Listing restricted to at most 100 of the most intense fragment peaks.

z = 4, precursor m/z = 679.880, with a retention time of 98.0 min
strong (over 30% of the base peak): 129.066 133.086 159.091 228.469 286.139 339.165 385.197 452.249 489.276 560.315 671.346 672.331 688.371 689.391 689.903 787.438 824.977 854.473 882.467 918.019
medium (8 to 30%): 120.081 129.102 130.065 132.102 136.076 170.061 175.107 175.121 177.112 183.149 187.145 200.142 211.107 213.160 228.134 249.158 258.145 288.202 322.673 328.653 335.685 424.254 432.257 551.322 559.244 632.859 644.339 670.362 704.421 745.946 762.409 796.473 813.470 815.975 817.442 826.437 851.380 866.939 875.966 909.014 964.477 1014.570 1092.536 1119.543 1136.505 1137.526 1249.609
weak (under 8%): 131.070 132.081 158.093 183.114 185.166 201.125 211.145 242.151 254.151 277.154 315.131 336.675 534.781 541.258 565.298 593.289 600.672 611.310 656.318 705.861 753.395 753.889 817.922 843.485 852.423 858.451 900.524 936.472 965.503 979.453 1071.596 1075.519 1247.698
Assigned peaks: y(1) 175.121 | y(6) 704.421 | y(10)^2+ 632.859 | y(11)^2+ 689.391 | y(12)^2+ 745.946 | y(13)^2+ 796.473 | y(14)^2+ 824.977 | y(15)^2+ 918.019 | b(5) 559.244 | b(6) 672.331 | b(6)^2+ 336.675 | b(7)^2+ 385.197 | b(8) 882.467 | b(9)^2+ 534.781 | b(12)^2+ 670.362 | y(1)-NH3 158.093 | y(7)-NH3 843.485 | y(9)-NH3^2+ 560.315 | y(10)-NH3 1247.698 | y(14)-H2O^2+ 815.975 | y(15)-H2O^2+ 909.014 | y(17)-NH3^2+ 1014.570 | a(6) 644.339 | a(8) 854.473 | imm(F) 120.081 | imm(Y) 136.076 | imm(W) 159.091
Ranked matches:
  AESRDIPIWGTLIQYIRPVFVSR (prob. 0.99)
Chemical formula: C126H198N34O33; Calculated monoisotopic mass: 2715.4861 Da; Explained intensity: 40%; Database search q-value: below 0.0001; Protein match: Lysophosphatidylcholine acyltransferase 1 (LPCAT1, Q8NF37); Stretches of unproven order: A1-D5, Q14-R17, P18-S22

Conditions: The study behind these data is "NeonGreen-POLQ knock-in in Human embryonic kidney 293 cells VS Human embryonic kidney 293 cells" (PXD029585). The specimen is from Homo sapiens. Conditions of this sample: strain: HEK-293T; material: nuclear extract; extract: mNeonGreen-Trap immunoprecipitation. The sample was digested using trypsin. Instrument and fragmentation method: Orbitrap Exploris 480, HCD.